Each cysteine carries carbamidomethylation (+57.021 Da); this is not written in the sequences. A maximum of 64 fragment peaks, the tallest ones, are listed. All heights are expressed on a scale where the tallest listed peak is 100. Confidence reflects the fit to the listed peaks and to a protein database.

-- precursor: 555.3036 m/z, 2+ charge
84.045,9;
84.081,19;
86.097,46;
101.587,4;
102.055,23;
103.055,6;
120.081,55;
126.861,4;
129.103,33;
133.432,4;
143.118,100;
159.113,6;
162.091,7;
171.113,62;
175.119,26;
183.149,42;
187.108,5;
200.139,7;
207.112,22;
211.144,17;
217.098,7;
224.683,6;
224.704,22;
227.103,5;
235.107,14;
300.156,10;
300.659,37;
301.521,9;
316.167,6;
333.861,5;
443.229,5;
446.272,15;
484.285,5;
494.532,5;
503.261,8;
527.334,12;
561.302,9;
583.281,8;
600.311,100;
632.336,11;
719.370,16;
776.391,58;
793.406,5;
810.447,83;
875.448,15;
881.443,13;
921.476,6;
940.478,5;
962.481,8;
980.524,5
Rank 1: GLEPIPQAER, very strong, 98%
Modifications: none | Mass error: +4.5 ppm | Explained intensity: 57% | Bonds covered: 5 of 9 | Precursor neutral mass: 1108.593 Da
Fragment annotation:
* 143.118 = a2
* 600.311 = y5
* 810.447 = y7
* 171.113 = b2
* 86.097 = L/I immonium
* 183.149 = int(PI-CO)
* 300.659 = y5^2
* 175.119 = y1
* 102.055 = E immonium
* 211.144 = int(PI)
* 300.156 = b3
* 84.045 = E-H2O immonium
* 583.281 = y5-NH3
* 503.261 = y4
* 921.476 = y8-H2O
* 227.103 = int(EP)
Probable second peptide in the scan: FSVGSADAVTR (2+), giving b2 235.107, y4 446.272, y5 561.302, y6 632.336, y7 719.370, y8 776.391

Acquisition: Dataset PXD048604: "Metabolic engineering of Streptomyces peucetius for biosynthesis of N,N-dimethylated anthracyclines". Sample source (organism): Streptomyces peucetius subsp. caesius. Protease for the digest: trypsin. The mass spectrometer used was Q Exactive HF, with HCD as the fragmentation method.